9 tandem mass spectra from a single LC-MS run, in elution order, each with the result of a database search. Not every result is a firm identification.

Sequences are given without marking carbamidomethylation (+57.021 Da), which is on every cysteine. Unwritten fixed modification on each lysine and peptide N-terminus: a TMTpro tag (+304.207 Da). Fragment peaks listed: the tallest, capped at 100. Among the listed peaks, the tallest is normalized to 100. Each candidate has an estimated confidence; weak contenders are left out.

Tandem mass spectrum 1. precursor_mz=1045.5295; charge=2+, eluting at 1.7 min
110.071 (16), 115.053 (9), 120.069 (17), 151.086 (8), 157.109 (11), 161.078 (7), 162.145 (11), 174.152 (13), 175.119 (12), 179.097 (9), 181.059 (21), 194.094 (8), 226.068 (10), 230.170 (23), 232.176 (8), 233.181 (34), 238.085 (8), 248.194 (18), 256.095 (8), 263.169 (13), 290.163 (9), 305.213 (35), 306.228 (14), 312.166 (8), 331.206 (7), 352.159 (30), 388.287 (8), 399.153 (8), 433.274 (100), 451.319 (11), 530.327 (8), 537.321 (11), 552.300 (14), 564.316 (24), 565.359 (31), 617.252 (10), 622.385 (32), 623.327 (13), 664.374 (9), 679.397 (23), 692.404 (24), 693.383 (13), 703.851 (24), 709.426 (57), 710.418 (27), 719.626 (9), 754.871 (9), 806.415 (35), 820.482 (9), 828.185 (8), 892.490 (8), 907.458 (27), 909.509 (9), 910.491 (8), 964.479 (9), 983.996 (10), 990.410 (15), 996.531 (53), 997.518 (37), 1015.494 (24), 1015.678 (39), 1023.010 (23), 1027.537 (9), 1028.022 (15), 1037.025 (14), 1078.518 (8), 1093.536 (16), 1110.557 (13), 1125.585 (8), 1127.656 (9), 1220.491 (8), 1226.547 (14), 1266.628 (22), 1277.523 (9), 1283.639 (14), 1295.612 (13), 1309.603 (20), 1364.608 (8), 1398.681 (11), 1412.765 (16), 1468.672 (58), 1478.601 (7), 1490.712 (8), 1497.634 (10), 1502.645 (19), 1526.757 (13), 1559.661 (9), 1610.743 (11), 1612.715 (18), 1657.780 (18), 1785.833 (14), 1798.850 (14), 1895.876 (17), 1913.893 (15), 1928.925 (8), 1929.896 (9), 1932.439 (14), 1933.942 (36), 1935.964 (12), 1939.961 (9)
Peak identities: y1 +K 451.319, y2 +N 565.359, y3 +G 622.385, y4 +S 709.426, y6 +EA 909.509, y7 +S 996.531, y8 +E 1125.585, y10 +TG 1283.639, b1 +Q 433.274, b2 +M 564.316, b4 +QN 806.415, b5 +T 907.458, b6 +G 964.479, b7 +E 1093.536, b9 +SE 1309.603, y10-NH3 1266.628, y12-NH3(2+) 754.871, a3 664.374, intact tag 305.213
Interpretation: QMQNTGESEASGNK picked at isotope +1 (99%)
Taxon: Homo sapiens; Order taken from the database: Q3-N4

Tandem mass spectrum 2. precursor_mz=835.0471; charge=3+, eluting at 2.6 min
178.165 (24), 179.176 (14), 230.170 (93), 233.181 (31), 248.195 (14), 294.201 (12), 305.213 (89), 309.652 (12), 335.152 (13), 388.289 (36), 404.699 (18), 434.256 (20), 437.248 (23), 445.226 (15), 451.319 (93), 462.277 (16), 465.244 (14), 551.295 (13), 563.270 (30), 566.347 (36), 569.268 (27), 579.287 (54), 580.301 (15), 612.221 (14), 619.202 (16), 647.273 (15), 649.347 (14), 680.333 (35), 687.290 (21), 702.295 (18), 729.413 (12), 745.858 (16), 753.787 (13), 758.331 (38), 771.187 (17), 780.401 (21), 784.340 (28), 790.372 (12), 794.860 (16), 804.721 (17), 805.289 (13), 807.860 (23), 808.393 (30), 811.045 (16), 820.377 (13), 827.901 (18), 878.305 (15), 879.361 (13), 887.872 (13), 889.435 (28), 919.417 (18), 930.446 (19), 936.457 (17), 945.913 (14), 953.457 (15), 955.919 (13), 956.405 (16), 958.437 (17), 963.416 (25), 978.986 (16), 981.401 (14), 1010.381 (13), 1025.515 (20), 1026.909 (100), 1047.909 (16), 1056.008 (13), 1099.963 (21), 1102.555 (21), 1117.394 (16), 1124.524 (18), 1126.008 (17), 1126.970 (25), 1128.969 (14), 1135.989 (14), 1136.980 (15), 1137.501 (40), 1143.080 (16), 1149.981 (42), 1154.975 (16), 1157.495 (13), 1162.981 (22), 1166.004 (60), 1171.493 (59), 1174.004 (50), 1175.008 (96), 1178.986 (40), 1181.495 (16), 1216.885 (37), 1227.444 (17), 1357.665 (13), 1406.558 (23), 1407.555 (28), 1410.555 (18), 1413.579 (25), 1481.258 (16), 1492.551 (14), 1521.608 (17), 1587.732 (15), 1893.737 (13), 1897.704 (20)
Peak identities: y1 +K 451.319, y2 +D 566.347, y3 +Y 729.413, y4 +C 889.435, y4(2+) 445.226, y6 +NV 1102.555, y8 +CE[+21.9819] 1413.579, y10(2+) +PG 784.340, b1 +C 465.244, b2 +N 579.287, b3 +T 680.333, b4 +Q 808.393, b5 +Q 936.457, b4-H2O 790.372, b5-NH3 919.417, a1 437.248, a2 551.295, a4 780.401, intact tag 305.213
Interpretation: CNTQQPGCENVCYDK plus a sodium ion in place of a proton (+21.982 Da), site not determined (90%)
Taxon: Homo sapiens

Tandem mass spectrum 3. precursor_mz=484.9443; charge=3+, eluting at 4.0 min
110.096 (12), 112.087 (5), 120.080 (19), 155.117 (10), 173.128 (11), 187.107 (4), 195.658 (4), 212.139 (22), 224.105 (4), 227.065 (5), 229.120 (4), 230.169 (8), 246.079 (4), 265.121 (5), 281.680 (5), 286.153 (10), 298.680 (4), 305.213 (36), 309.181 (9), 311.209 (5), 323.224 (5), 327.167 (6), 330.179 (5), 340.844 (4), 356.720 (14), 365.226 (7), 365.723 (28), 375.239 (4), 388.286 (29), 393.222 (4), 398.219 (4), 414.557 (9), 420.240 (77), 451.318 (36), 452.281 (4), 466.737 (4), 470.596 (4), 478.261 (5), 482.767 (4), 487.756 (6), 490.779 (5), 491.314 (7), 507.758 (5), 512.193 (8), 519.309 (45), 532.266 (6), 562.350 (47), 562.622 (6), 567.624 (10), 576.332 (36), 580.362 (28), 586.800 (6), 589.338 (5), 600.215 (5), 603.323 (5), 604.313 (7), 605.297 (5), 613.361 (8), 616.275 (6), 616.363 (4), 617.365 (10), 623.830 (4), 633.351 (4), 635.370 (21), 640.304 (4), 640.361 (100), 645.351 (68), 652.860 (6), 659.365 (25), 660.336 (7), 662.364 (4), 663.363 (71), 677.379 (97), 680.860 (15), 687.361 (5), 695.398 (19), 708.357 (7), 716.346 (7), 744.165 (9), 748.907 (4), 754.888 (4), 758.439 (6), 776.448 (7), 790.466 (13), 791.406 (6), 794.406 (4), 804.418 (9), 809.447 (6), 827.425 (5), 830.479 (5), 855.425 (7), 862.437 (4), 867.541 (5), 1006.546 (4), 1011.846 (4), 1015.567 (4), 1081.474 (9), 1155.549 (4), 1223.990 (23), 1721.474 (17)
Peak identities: y1 +K 451.318, y2 +E 580.362, y3 +D[-18.0106] 677.379, y4 +L 790.466, b1 +D 420.240, b2 +V 519.309, b3 +G 576.332, b4 +S 663.363, b5 +L 776.448, y2-H2O 562.350, y2-H2O(2+) 281.680, y3-H2O 659.365, y7-H2O 1015.567, b4-H2O 645.351, b5-H2O 758.439, a2 491.314, a4 635.370, int(D[-18.0106]E) 227.065, intact tag 305.213
Interpretation: DVGSLD[-18.0106]EK (75%); DVGSLDE[-18.0106]K (15%)
These differ only in where the modification sits.
Taxon: Homo sapiens

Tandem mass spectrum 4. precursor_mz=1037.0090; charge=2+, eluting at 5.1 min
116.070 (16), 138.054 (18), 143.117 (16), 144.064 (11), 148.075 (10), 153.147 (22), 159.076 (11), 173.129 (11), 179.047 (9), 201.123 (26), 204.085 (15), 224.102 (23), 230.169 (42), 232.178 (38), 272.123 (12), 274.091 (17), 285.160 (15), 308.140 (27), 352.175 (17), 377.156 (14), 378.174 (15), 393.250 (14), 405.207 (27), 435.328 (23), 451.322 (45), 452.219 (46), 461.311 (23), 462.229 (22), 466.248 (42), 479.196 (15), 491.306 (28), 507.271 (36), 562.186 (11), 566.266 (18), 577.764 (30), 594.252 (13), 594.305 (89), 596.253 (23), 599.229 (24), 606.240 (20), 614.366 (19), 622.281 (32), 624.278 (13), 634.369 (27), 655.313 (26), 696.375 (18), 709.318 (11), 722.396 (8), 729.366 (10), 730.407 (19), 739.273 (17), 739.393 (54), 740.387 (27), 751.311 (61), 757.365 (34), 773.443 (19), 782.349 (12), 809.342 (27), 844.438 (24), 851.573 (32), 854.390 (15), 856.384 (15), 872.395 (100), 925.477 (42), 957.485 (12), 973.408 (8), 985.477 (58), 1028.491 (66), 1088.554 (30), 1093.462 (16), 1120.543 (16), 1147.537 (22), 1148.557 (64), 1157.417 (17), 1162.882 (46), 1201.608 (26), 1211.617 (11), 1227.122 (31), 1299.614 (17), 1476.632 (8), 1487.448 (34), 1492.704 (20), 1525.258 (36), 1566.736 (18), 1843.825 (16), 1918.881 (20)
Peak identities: y1 +K 451.322, y3 +CE 740.387, y5 +NA 925.477, y6 +Y 1088.554, y7 +I 1201.608, y10 +SYD 1566.736, b2 +SD 507.271, b3 +S 594.305, b4 +Y 757.365, b5 +D 872.395, b6 +I 985.477, b7 +Y 1148.557, y3-H2O 722.396, y8-NH3 1299.614, b5-H2O 854.390, b10-NH3 1476.632, a6 957.485, a7 1120.543, prec-NH3(2+) 1028.491
Interpretation: SDSYDIYNACEK (99%)
Taxon: Homo sapiens; Order taken from the database: S1-D2, N8-A9, C10-E11

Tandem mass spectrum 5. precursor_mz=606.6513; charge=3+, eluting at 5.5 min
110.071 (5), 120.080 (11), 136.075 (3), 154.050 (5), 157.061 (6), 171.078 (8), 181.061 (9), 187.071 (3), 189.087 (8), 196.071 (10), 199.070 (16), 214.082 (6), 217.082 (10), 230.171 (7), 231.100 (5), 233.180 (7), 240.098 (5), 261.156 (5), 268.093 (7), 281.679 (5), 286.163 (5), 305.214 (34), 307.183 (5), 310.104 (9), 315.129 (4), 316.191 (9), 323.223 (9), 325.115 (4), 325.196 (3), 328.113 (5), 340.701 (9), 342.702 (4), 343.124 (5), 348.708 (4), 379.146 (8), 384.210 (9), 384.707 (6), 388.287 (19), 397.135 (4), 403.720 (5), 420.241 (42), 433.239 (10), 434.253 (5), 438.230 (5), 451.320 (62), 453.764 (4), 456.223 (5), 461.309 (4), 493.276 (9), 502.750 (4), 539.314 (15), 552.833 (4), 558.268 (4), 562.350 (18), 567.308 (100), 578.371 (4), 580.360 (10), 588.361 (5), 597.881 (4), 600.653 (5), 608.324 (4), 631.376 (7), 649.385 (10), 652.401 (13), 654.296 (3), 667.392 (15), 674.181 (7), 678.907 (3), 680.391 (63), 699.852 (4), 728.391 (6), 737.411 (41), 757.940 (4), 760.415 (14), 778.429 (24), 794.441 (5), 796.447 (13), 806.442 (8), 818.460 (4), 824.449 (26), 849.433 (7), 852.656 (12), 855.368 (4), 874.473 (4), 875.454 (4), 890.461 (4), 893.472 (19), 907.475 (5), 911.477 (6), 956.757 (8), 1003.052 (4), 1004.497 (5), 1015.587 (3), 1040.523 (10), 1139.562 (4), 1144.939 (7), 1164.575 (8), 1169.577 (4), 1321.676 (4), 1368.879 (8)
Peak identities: y1 +K 451.320, y2 +E 580.360, y3 +S[-18.0106] 649.385, y3(2+) 325.196, y4 +E 778.429, y5 +E 907.475, y10(2+) 699.852, b1 +D 420.241, b2 +F 567.308, b3 +L 680.391, b4 +G 737.411, b5 +S 824.449, b6 +S 911.477, b7 +E 1040.523, b8 +E 1169.577, y2-H2O 562.350, y2-H2O(2+) 281.679, y3-H2O 631.376, y3-H2O(2+) 316.191, y4-H2O 760.415, b5-H2O 806.442, b6-H2O 893.472, a2 539.314, a3 652.401, a5 796.447, prec-H2O(3+) 600.653, int(ES[-18.0106]-CO) 171.078, int(ES[-18.0106]-H2O) 181.061, int(SE-CO) 189.087, int(ES[-18.0106]) 199.070, int(SE) 217.082, int(EES[-18.0106]-H2O) 310.104, int(EES[-18.0106]) 328.113, imm. F 120.080, intact tag 305.214
Interpretation: DFLGSSEES[-18.0106]EK (45%); DFLGSSEE[-18.0106]SEK (20%); DFLGSSEESE[-18.0106]K (10%)
These differ only in where the modification sits.

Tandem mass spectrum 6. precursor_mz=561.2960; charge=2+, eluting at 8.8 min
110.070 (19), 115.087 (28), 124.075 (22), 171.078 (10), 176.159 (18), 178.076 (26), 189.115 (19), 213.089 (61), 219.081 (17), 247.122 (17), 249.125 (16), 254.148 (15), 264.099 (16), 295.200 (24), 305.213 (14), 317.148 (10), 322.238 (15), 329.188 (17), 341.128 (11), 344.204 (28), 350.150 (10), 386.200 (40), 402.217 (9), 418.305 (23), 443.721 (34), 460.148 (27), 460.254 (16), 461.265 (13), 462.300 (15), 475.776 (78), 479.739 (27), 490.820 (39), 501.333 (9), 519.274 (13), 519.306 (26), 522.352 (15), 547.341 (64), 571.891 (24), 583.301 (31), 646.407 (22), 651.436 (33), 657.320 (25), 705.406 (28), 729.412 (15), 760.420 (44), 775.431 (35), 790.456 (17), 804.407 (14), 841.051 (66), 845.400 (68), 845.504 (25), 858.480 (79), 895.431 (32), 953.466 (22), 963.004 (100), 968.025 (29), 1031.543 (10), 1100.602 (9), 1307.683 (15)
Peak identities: y2 +MN 264.099, b1 +L 418.305, b2 +E 547.341, b3 +V 646.407, b5 +PD 858.480, intact tag 305.213
Interpretation: LEVPDMN (30%)

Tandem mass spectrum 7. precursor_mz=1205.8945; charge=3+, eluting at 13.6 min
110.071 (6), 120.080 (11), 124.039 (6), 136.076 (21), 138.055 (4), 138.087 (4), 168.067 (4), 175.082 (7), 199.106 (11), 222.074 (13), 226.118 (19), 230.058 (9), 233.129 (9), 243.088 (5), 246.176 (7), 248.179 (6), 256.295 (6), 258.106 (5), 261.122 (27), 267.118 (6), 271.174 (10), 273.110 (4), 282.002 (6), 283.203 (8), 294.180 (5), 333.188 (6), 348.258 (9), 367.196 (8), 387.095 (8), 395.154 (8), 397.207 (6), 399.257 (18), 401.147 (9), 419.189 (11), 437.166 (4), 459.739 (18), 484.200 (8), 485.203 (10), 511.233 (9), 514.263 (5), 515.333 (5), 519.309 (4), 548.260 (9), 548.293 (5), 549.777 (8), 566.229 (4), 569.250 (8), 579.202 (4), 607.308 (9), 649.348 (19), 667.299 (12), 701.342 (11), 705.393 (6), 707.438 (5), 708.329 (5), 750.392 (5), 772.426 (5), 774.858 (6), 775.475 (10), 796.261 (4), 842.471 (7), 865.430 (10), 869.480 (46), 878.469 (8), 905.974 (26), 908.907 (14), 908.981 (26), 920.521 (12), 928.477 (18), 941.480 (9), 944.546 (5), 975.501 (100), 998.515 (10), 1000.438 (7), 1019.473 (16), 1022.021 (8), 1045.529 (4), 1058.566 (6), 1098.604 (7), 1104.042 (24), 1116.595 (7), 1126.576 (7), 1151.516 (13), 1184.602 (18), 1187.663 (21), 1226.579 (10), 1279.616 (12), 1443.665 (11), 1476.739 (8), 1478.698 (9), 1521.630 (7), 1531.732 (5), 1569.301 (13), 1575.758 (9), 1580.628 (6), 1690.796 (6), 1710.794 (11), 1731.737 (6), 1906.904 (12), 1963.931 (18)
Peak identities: y5 515.333, y7 +QE 772.426, y8 +P 869.480, y9 +E 998.515, y10 +W 1184.602, y12 +YM 1478.698, y13 +P 1575.758, y14 +D 1690.796, b4 649.348, b5 +T 750.392, b6 +Q 878.469, b11-H2O 1443.665, b16-H2O 1906.904, a1 348.258, imm. F 120.080, imm. Y 136.076
Interpretation: AESGTQGYESFSYGGVDPYMWEPQELGAVR picked at isotope +1 (90%)
Taxon: Homo sapiens; Order taken from the database: A1-G4, G7-V16, Y19-M20, Q24-E25, L26-R30

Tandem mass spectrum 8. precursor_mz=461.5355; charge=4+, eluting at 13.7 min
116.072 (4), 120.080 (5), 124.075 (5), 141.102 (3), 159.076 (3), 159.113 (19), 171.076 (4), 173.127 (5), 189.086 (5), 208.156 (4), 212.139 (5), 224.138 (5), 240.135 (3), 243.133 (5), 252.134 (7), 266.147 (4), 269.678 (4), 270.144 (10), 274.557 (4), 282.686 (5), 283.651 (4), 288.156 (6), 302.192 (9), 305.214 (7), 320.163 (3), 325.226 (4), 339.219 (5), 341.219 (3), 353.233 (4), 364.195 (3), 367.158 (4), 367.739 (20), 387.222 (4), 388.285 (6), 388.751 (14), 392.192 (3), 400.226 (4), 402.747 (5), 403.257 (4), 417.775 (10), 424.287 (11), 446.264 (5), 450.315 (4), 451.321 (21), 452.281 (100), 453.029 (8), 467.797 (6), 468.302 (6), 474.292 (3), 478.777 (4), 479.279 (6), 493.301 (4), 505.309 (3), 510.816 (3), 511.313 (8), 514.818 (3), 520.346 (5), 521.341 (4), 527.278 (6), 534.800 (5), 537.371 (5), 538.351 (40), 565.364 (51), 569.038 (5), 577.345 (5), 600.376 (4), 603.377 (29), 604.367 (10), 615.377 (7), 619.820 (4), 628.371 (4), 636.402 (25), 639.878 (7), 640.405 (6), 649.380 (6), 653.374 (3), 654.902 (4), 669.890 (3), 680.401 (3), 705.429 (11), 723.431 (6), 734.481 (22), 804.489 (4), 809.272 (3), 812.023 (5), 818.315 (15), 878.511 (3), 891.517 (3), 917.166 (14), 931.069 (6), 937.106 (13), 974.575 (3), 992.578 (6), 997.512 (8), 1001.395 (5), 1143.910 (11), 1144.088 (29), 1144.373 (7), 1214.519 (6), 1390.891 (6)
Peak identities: y1 +K 451.321, y2 +S 538.351, y2(2+) 269.678, y4 +LT[-18.0106] 734.481, y4(2+) 367.739, y6(2+) +TV 467.797, y7(2+) +S 511.313, y9(2+) +SV 604.367, y10(2+) +A 639.878, b1 +F 452.281, b2 +L 565.364, b3 +A 636.402, b4 +S 723.431, y2-H2O 520.346, y3-H2O 603.377, y3-H2O(2+) 302.192, b4-H2O 705.429, b5-H2O 804.489, b6-H2O 891.517, b7-H2O 992.578, a1 424.287, a2 537.371, int(AS) 159.076, int(T[-18.0106]S) 171.076, int(ST) 189.086, int(VST-H2O) 270.144, int(VST) 288.156, int(VSTV) 387.222, imm. F 120.080, intact tag 305.214, y6(2+) 13C 468.302
Interpretation: FLASVSTVLT[-18.0106]SK (90%)
Taxon: Homo sapiens; Order taken from the database: T7-V8, L9-T10

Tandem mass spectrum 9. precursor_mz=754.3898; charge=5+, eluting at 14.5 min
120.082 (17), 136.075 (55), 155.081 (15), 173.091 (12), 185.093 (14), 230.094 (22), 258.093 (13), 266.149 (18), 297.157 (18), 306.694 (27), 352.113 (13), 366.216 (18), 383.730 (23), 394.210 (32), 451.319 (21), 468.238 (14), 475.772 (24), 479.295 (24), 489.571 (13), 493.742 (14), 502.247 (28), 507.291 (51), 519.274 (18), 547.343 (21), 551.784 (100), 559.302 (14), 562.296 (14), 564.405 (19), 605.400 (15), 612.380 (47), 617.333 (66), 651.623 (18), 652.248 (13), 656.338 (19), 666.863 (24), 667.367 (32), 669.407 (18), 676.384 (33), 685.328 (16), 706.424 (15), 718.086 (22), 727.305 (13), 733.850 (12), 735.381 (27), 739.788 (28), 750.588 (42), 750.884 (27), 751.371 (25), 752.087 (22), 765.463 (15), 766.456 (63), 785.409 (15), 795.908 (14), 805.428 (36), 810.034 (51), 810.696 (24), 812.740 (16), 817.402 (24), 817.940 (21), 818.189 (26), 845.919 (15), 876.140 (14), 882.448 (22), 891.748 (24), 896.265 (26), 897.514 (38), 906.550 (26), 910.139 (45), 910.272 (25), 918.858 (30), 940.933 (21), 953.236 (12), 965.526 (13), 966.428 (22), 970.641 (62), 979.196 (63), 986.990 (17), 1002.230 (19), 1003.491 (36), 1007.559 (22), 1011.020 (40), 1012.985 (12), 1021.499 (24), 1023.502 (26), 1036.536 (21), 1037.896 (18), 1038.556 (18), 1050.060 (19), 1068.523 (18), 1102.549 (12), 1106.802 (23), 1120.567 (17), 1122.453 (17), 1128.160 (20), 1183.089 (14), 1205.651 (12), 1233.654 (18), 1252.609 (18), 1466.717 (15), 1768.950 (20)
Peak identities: y6 612.380, y6(2+) 306.694, y7 +G 669.407, y8 +P 766.456, y8(2+) 383.730, y10(2+) +PS 475.772, y11 +G 1007.559, y14(2+) +CSD 685.328, y15 +P 1466.717, y15(2+) 733.850, y20(2+) 986.990, y21(2+) +Y 1068.523, b2 +LE 547.343, b3 +E 676.384, b4 +E 805.428, b6 +ES 1021.499, b7 +V 1120.567, b8 +L 1233.654, y17-NH3(2+) 845.919, b6-H2O 1003.491, b7-H2O 1102.549, a8 1205.651, prec-H2O(5+) 750.588, int(PPA) 266.149, int(PAQ) 297.157, int(PPAQ) 394.210, int(PPAQL) 507.291, imm. Y 136.075
Interpretation: LEEEESVLVEAVYPPAQLPCSDGPSPGPGLAVR picked at isotope +1 (90%)
Taxon: Homo sapiens; Order taken from the database: L1-E2, E5-S6, V9-V12, P14-L18, C20-D22, P24-S25, P28-R33

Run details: Organism: Homo sapiens. Experimental condition: run type: fraction series; material: spinal cord tissue; extract: high-pH reversed-phase peptide fraction; fraction: 57. The digest was prepared with trypsin. Fragmentation was carried out by HCD, with Orbitrap Astral as the instrument.